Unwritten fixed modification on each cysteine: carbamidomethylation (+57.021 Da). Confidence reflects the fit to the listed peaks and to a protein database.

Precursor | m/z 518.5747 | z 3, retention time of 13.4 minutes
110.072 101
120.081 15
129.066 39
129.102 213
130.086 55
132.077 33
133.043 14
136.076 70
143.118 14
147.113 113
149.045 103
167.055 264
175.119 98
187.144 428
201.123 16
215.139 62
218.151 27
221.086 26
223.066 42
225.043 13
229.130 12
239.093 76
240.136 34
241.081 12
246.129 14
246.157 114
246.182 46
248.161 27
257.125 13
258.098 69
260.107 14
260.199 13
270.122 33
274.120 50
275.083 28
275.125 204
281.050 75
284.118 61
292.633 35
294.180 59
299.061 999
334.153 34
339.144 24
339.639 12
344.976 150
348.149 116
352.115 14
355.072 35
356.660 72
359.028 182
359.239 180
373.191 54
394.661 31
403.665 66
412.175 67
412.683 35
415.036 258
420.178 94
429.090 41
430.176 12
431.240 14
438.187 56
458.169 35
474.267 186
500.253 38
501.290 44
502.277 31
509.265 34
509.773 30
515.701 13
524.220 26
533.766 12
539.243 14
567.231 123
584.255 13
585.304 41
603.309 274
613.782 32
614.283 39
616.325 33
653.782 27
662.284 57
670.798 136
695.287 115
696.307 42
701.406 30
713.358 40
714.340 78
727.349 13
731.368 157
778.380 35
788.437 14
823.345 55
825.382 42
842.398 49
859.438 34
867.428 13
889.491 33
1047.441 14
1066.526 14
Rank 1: HHYEQQQEDIAR, 0.99
PTMs: none | Error: +0.3 ppm | Intensity explained: 33% | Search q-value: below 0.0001 | Observed mass: 1552.702 Da | Stretches of unproven order: none
Ion assignments: 110.072 [H immonium] | 136.076 [Y immonium] | 175.119 [y1] | 229.130 [y2-NH3] | 246.157 [y2] | 275.125 [b2] | 284.118 [b4++] | 339.144 [b5-H2O++] | 339.639 [b5-NH3++] | 348.149 [b5++] | 359.239 [y3] | 403.665 [b6-NH3++] | 412.175 [b6++] | 420.178 [b3-H2O] | 438.187 [b3] | 474.267 [y4] | 567.231 [b4] | 585.304 [y5-H2O] | 603.309 [y5] | 695.287 [b5] | 713.358 [y6-H2O] | 714.340 [y6-NH3] | 731.368 [y6] | 823.345 [b6] | 842.398 [y7-NH3]

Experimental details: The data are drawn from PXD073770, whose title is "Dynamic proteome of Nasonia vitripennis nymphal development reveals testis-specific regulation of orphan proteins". The biological material was derived from Nasonia vitripennis. Proteolytic enzyme: trypsin. The spectra were recorded on Q Exactive HF.